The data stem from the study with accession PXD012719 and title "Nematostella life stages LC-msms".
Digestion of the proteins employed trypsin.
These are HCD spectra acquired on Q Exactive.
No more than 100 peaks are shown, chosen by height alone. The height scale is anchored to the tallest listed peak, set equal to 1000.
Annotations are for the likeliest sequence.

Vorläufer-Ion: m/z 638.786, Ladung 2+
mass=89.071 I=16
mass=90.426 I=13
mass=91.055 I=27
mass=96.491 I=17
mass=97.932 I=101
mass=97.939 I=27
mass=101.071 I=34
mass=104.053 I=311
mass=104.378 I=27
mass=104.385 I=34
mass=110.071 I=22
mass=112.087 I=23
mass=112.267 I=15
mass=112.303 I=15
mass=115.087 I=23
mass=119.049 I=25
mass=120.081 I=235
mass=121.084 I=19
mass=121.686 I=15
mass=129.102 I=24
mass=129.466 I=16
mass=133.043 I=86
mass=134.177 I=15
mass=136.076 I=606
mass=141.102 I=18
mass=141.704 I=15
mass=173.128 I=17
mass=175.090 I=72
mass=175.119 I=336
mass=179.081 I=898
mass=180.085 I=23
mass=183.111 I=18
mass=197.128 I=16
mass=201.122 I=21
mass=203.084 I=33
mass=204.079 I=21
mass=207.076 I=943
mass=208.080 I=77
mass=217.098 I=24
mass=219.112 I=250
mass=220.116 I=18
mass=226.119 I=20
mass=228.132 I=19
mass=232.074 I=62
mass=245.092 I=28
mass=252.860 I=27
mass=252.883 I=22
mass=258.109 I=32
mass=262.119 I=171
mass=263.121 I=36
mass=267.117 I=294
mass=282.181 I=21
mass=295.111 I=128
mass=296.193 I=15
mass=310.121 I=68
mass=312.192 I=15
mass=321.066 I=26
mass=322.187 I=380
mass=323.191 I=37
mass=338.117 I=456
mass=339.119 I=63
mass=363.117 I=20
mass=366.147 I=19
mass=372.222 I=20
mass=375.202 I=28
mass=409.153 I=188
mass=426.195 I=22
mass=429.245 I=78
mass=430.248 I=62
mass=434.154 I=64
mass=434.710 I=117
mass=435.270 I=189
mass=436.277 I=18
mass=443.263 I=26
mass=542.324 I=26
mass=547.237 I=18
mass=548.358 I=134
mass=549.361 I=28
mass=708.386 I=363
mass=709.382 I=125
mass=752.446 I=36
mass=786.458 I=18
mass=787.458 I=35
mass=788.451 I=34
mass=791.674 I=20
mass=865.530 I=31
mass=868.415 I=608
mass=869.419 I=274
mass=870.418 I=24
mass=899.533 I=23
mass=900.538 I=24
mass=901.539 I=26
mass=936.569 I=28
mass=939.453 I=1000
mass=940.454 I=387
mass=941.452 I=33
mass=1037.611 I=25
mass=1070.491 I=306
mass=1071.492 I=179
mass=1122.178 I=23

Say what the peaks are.
y7 = 939.453 | b1 = 207.076 | a1 = 179.081 | y6 = 868.415 | imm(Y) = 136.076 | b2 = 338.117 | y7 M+1 = 940.454 | y2 = 322.187 | y5 = 708.386 | y1 = 175.119 | imm(M) = 104.053 | y8 = 1070.491 | y6 M+1 = 869.419 | imm(F) = 120.081 | y3 = 435.270 | b3 = 409.153 | y8 M+1 = 1071.492 | y4 = 548.358 | y6^2 = 434.710 | imm(C(cam)) = 133.043 | b1 M+1 = 208.080 | internal-MA-CO = 175.090 | a2 = 310.121 | internal-C[Carbamidomethyl]C[Carbamidomethyl]L = 434.154 | b2 M+1 = 339.119 | internal-AC[Carbamidomethyl] = 232.074 | y2 M+1 = 323.191 | y7 M+2 = 941.452 | internal-MA = 203.084 | y4 M+1 = 549.361 | internal-C[Carbamidomethyl]C[Carbamidomethyl] = 321.066 | y6 M+2 = 870.418 | imm(R-NH3) = 112.087 | a1 M+1 = 180.085 | y6-NH3^2 = 426.195 | internal-AC[Carbamidomethyl]-CO = 204.079 | internal-MAC[Carbamidomethyl] = 363.117 | imm(F) M+1 = 121.084 | y3 M+1 = 436.277 | internal-C[Carbamidomethyl]C[Carbamidomethyl]LL = 547.237

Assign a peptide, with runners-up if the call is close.
[Carbamyl]-YMAC[Carbamidomethyl]C[Carbamidomethyl]LLFR [0.90]